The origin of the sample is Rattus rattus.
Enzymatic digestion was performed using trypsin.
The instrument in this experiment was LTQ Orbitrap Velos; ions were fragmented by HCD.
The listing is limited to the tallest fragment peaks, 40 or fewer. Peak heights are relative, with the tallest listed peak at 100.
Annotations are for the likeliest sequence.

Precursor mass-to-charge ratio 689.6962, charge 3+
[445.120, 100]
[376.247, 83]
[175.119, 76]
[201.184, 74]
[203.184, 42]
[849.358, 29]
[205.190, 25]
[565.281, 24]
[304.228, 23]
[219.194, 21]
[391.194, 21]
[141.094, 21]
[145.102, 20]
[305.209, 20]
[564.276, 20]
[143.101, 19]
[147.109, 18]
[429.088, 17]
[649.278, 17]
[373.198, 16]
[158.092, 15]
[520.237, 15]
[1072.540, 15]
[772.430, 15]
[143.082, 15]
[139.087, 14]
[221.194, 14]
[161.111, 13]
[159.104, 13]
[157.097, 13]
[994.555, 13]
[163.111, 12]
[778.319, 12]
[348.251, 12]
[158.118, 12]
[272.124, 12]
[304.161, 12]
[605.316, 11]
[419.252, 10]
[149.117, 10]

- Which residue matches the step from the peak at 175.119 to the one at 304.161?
  The spacing of 129.042 matches glutamate (E), whose residue mass is 129.043.

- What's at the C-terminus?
  The residue is arginine (R).

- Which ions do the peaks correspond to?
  {"158.092": "y1-NH3+", "175.119": "y1+", "304.161": "y2+", "305.209": "intact tag", "348.251": "a1+", "376.247": "b1+", "391.194": "y3+", "520.237": "y4+", "649.278": "y5+", "778.319": "y6+", "849.358": "y7+"}

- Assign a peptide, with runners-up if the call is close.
  [iTRAQ8plex]-APSPEK[iTRAQ8plex]AEEESER
Probability: 99%

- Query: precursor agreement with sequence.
  Referenced to the computed m/z of 689.6987, the error is -3.6 ppm.